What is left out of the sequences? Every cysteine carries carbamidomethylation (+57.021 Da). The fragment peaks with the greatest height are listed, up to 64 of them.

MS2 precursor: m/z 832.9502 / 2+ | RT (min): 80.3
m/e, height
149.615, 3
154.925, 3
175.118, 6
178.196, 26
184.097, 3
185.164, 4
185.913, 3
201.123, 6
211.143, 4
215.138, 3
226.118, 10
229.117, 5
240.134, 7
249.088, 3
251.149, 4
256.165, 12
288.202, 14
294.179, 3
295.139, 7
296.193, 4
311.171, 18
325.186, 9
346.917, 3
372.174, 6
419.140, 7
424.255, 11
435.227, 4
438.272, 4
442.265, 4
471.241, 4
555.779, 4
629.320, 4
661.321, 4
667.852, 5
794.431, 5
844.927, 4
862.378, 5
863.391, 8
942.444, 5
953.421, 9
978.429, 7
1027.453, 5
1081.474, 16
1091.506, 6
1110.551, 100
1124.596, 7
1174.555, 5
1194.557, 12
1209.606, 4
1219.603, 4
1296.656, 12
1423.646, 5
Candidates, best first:
#1 AAILSVPAAQNPEDLR - fairly high
Formula: C72H121N21O24; Explained intensity: 38%; Cleavages seen: 7 of 15; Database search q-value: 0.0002; Taxon: Homo sapiens
Annotated peaks:
ion	m/z
y1	175.118
internal PAA	240.134
b3	256.165
y2	288.202
b5-18	438.272
y10^2	555.779
y5	629.320
y10	1110.551
y11	1209.606
y12	1296.656

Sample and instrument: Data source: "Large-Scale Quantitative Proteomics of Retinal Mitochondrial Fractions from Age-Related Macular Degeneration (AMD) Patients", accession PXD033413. The sample comes from Homo sapiens. Protease used: trypsin. MS instrument: Orbitrap Fusion Lumos.